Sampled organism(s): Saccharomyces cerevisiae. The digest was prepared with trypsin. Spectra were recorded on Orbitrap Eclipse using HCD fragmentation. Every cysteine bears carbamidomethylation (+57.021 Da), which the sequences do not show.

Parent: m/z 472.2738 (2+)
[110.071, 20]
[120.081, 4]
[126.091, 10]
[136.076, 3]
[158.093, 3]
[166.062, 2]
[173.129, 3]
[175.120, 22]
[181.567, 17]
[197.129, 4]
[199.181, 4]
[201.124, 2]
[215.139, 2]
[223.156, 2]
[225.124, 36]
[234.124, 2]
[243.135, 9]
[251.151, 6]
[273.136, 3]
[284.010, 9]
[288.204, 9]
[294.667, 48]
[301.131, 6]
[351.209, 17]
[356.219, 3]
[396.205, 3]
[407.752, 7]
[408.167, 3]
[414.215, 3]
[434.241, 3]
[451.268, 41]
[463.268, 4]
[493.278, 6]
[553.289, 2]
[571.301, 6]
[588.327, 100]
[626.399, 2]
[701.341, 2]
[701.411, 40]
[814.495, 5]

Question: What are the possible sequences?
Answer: [Acetyl]-SLLHYLR [0.90]

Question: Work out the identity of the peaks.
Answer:
110.071: imm(H)
136.076: imm(Y)
158.093: y1-17
175.120: y1
215.139: a2
223.156: internal LH-28
225.124: b2-18
243.135: b2
251.151: internal LH
273.136: internal HY-28
288.204: y2
294.667: y4^2
301.131: internal HY
351.209: y5^2
356.219: b3
407.752: y6^2
414.215: internal LHY
434.241: y3-17
451.268: y3
463.268: parent-18^2
493.278: b4
571.301: y4-17
588.327: y4
701.411: y5
814.495: y6